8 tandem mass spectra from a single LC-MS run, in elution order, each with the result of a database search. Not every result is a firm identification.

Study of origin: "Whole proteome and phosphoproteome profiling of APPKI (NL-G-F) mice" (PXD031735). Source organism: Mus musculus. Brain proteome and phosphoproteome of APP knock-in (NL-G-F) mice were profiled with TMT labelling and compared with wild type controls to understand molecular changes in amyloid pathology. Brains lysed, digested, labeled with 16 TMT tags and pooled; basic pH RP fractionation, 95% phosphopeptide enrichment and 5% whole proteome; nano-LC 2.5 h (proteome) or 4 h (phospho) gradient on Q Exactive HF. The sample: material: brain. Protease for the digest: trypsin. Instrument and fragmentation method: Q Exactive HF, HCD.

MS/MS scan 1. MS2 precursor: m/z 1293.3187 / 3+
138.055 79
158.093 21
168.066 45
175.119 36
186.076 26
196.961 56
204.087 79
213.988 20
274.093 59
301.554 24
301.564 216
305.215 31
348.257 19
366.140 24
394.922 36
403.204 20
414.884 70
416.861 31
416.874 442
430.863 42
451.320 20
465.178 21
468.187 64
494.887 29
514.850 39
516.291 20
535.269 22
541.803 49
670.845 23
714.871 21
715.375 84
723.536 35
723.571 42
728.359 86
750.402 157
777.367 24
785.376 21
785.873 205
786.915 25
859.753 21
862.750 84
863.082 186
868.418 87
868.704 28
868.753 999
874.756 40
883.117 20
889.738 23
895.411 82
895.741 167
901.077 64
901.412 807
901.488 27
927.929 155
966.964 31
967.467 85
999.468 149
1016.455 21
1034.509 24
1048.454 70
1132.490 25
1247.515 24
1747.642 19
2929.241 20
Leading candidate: not identified

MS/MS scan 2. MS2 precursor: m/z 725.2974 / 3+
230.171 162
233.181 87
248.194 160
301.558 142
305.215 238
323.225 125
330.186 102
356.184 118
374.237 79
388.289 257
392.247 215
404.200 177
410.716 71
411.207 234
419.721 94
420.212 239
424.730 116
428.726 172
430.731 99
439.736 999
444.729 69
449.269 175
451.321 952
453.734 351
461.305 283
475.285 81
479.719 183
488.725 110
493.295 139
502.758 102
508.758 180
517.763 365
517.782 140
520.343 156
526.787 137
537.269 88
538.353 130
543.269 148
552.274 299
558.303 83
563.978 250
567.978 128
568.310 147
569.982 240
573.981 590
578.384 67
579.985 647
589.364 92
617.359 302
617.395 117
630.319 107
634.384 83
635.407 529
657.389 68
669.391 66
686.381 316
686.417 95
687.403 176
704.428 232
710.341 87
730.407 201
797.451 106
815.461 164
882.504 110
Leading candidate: none found

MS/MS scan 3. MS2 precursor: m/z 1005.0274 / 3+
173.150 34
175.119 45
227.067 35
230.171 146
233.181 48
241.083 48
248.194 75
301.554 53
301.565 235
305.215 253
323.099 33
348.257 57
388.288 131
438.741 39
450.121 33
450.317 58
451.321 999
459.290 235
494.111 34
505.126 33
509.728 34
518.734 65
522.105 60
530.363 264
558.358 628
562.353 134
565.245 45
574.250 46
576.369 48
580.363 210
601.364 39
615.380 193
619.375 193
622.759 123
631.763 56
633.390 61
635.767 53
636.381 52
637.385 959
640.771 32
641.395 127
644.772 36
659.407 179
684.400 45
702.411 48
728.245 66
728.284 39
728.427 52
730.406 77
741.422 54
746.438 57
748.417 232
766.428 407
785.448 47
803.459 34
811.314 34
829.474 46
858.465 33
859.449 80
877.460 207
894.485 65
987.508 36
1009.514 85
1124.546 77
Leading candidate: no confident match

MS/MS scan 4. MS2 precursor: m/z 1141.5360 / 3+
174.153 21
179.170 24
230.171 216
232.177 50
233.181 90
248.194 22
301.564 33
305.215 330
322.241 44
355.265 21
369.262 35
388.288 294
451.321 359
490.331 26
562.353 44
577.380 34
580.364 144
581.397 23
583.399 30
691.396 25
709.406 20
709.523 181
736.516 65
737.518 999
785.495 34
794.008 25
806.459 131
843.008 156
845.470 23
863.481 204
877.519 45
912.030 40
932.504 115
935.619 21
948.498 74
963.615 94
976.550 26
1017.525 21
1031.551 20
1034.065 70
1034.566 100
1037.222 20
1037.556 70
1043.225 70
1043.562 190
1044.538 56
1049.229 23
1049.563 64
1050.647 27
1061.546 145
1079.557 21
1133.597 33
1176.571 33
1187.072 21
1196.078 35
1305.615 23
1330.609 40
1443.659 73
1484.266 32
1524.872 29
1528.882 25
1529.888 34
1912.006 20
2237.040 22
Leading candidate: no reliable match

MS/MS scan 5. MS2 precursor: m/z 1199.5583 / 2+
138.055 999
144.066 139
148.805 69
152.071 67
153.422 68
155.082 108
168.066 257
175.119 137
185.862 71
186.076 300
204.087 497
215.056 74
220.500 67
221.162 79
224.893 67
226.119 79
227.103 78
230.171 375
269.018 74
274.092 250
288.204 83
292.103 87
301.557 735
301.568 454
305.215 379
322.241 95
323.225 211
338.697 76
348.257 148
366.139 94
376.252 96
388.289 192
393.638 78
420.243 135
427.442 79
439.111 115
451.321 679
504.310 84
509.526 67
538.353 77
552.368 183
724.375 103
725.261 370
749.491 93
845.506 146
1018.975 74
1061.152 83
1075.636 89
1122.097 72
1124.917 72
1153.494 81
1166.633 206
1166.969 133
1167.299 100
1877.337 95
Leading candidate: unidentified

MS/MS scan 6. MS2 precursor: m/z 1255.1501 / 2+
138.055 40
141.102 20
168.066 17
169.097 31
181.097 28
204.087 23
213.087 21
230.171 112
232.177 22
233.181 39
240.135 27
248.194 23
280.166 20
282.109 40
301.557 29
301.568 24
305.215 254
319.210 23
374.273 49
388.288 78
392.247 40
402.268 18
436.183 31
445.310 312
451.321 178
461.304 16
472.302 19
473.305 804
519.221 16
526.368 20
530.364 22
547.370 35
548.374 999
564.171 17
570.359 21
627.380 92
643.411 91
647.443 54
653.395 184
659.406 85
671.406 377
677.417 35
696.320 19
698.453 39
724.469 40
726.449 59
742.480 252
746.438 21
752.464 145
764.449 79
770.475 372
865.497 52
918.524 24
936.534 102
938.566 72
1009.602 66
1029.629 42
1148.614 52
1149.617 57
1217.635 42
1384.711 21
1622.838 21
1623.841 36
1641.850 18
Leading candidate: unidentified

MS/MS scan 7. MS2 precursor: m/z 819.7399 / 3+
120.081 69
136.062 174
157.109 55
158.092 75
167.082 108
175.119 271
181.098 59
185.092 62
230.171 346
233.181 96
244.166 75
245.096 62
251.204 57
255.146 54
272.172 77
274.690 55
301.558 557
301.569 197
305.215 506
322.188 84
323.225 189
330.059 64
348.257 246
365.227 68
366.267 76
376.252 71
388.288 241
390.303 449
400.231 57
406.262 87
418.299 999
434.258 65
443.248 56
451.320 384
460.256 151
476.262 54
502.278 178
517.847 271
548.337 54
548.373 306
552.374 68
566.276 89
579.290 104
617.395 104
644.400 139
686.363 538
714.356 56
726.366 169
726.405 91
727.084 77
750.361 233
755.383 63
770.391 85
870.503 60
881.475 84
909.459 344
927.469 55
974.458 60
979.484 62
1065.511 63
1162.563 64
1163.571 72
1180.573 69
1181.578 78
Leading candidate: no reliable match

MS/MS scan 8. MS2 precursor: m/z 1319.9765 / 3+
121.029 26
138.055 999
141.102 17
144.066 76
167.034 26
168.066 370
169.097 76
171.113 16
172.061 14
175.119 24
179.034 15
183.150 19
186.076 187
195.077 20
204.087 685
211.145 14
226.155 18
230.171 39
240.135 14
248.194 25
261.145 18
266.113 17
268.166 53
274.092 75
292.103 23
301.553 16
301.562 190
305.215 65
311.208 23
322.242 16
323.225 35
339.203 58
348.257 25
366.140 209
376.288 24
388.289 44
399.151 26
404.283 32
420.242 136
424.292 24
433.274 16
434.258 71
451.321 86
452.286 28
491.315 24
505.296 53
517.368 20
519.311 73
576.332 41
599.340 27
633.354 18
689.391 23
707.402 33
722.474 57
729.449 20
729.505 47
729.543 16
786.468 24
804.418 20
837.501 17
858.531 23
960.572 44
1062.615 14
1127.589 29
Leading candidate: none found